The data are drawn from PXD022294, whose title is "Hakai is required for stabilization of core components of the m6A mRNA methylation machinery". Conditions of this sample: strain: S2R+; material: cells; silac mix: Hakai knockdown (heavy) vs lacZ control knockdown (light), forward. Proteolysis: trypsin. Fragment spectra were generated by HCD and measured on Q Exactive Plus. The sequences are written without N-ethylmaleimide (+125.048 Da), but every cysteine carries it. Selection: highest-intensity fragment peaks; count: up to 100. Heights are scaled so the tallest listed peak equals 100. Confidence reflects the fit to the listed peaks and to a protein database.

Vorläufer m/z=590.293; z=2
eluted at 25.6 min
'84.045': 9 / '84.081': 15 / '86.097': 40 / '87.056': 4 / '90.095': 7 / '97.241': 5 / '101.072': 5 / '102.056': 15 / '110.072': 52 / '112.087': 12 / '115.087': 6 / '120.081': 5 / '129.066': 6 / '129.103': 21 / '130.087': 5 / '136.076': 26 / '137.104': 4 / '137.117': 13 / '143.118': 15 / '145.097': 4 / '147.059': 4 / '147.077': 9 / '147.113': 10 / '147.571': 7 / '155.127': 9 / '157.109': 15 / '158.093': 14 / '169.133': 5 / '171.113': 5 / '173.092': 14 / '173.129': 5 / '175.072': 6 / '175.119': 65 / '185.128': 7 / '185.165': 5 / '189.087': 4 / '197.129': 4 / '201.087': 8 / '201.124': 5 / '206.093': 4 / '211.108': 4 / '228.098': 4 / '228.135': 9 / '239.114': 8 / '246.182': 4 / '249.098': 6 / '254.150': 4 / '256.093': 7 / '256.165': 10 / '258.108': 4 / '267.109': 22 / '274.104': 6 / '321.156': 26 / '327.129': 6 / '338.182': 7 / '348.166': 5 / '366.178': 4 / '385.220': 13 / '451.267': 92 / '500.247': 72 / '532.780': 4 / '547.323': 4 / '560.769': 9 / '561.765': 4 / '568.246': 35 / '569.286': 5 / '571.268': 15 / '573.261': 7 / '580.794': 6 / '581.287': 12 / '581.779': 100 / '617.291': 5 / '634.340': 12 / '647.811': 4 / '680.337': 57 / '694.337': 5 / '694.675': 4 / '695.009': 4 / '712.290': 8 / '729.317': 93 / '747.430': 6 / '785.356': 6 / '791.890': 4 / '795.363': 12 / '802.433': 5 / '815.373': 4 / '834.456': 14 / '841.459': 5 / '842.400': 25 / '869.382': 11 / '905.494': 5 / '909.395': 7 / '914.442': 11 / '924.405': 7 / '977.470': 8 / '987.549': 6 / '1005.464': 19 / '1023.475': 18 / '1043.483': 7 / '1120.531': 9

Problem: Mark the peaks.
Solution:
  84.045 imm E-H2O
  86.097 imm L/I
  87.056 imm N
  102.056 imm E
  112.087 imm R-NH3
  136.076 imm Y
  157.109 y(1)-H2O
  158.093 y(1)-NH3
  175.119 y(1)
  321.156 y(2)-NH3
  338.182 y(2)
  385.220 b(3)
  451.267 y(3)
  500.247 b(4)
  581.287 prec-H2O²⁺
  581.779 prec-NH3²⁺
  680.337 y(5)
  712.290 b(6)-NH3
  729.317 b(6)
  795.363 y(6)
  842.400 b(7)
  924.405 y(7)
  977.470 a(8)
  1005.464 b(8)
  1023.475 y(8)

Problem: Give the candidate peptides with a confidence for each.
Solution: RVEDNDIYR
P(correct): 99%

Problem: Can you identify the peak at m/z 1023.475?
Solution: The peak at m/z 1023.475 belongs to y(8), i.e. the last 8 residues (VEDNDIYR), charge 1+.

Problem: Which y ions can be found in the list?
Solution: y1, y2, y3, y5, y6, y7 and y8.

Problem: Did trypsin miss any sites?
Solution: 1, located after R1.